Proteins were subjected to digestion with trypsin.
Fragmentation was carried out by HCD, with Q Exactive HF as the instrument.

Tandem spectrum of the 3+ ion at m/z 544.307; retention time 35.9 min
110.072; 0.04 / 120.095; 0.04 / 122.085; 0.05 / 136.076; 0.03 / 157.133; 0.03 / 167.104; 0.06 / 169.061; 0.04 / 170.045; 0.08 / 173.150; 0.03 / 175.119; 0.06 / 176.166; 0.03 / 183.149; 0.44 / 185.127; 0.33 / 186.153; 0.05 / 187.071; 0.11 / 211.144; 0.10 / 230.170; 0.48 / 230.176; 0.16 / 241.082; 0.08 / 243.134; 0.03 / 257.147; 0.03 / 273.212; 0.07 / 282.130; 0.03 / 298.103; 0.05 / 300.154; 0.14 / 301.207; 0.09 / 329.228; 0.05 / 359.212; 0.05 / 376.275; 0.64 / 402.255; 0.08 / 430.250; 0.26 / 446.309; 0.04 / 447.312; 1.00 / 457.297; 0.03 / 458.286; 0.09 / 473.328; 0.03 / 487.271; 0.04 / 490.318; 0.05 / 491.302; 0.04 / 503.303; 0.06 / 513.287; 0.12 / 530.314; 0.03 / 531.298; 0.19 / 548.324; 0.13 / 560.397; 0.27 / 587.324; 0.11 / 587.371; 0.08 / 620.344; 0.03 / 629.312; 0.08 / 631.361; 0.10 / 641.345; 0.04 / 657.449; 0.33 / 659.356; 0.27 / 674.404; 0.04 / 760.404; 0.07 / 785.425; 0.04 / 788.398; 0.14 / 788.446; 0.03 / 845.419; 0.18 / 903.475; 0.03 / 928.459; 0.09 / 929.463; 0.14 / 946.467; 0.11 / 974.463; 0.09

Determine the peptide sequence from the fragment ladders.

The neutral mass of the precursor (m/z 544.307, 3+) is 1629.899 Da.

The y series goes from the C-terminus, and its starting value is water plus a proton (19.018):
y1 376.275: +357.257 = K(+229.16)
y2 447.312: +71.037 = A
y3 560.397: +113.085 = L/I
y4 657.449: +97.052 = P
Remainder from the last y ion to MH+: 973.46 = an unresolved gap

b ladder from the N-terminus, baseline proton = 1.007:
b1 301.207: +300.200 = A with the terminal +229.16
b2 430.250: +129.043 = E
b3 531.298: +101.048 = T
b4 659.356: +128.058 = Q
b5 788.398: +129.042 = E
b6 845.419: +57.021 = G
b7 974.463: +129.044 = E

Answer: the peptide is [TMT6plex]-AETQEGEPIAK[TMT6plex], with calculated mass 1629.898 Da. The mass differences alone cannot distinguish L from I.

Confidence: near certain, 99%
Labelled peaks: 157.13 = int IA-CO; 169.06 = int EG-H2O; 183.15 = int PI-CO; 185.13 = int IA; 187.07 = int EG; 211.14 = int PI; 230.17 = whole tag; 273.21 = a1; 301.21 = b1; 329.23 = y4^2; 376.28 = y1; 402.26 = a2; 430.25 = b2; 447.31 = y2; 503.30 = a3; 513.29 = b3-H2O; 531.30 = b3; 560.40 = y3; 631.36 = a4; 641.35 = b4-H2O; 657.45 = y4; 659.36 = b4; 760.40 = a5; 788.40 = b5; 845.42 = b6; 946.47 = a7; 974.46 = b7